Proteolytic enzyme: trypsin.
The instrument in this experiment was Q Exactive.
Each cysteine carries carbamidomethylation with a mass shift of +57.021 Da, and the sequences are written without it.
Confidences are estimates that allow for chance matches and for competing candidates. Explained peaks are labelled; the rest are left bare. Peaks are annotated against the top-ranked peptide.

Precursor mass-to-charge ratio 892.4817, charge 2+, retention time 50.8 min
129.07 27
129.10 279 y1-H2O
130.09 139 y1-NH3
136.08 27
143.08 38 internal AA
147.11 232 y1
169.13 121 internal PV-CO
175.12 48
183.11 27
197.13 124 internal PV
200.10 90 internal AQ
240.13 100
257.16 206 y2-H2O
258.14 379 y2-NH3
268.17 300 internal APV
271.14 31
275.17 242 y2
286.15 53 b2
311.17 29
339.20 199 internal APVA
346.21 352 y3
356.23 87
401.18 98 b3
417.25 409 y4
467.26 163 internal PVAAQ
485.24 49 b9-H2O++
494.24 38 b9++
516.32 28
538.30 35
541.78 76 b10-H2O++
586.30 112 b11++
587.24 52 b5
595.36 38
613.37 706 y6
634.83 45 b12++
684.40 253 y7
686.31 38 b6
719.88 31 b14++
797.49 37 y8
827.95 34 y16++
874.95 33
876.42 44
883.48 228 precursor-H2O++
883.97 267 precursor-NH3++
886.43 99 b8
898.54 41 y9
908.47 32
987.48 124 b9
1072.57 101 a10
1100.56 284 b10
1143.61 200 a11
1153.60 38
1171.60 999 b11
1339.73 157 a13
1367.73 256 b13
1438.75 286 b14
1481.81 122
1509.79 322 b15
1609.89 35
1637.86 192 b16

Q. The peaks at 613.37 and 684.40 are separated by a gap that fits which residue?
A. The separation is 71.03, consistent with alanine (A) at residue mass 71.04.

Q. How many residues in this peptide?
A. The peptide has 17 residues.

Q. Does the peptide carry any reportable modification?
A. The answer is no.

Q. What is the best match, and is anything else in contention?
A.
1. ERDGEVSLTLAPVAAQK, confident

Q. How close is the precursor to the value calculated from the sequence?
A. The m/z should be 892.4811 in theory, so the error is +0.7 ppm.

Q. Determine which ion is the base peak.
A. At m/z 1171.60 the ion is b11, which denotes the first 11 residues (ERDGEVSLTLA), charge 1+.